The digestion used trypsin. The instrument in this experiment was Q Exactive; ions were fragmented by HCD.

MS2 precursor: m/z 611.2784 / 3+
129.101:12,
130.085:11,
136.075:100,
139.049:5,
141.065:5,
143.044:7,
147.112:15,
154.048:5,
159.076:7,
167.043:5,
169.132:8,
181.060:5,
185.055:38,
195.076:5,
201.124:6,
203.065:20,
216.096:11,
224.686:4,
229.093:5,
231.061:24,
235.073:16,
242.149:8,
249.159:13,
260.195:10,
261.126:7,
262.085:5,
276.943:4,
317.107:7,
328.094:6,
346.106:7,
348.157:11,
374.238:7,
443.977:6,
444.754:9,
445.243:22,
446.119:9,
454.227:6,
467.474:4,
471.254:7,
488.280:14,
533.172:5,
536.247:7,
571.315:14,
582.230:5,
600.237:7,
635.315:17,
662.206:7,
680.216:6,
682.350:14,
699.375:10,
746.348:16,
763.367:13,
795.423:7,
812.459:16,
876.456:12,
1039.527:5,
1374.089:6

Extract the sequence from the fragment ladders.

The precursor has m/z 611.2784 and charge 3+, which gives a neutral mass of 1830.813 Da.

y series, C-terminal end first, starting from the mass of water plus a proton (19.018):
y1 147.112: +128.094 = K
y2 260.195: +113.083 = L/I
y3 374.238: +114.043 = N
y4 488.280: +114.042 = N
y5 635.315: +147.035 = M(+15.99)
y6 763.367: +128.052 = Q
y7 876.456: +113.089 = L/I
y8 1039.527: +163.071 = Y
Mass difference, last y ion to MH+: 792.29 = an open gap

Take a proton (1.007) as the start and read the b series from the N-terminus:
b2 231.061: +230.054 = perhaps D + D
b? 680.216: +449.155 = an open gap

Between the cleavages of b 680.216 and y 1039.527, by the precursor mass: 113.08 = L/I

Partial sequence: [230.054 Da][449.155 Da]LYLQM[Oxidation]NNLK. L stands for leucine or isoleucine, which have the same mass.

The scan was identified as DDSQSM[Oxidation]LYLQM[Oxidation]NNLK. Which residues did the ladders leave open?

- DD: calculated 230.054, observed 230.054
- SQSM[Oxidation]: calculated 449.158, observed 449.155
Peptide mass: 1830.813 Da (calculated).

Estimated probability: 99%
Identified fragments:
y1: 147.11
y2: 260.20
y3: 374.24
y4: 488.28
y5: 635.32
y6: 763.37
y7: 876.46
y8: 1039.53
b2: 231.06
b6: 680.22
y1-H2O: 129.10
y1-NH3: 130.09
y4-NH3: 471.25
y5-CH4SO: 571.32
y6-CH4SO: 699.38
y6-NH3: 746.35
y7-CH4SO: 812.46
b6-H2O: 662.21
a2: 203.07
int SQ: 216.10
int NN: 229.09
int SM[Oxidation]: 235.07
int LQ: 242.15
int M[Oxidation]L: 261.13
int M[Oxidation]N: 262.09
int SM[Oxidation]L: 348.16
imm. Y: 136.08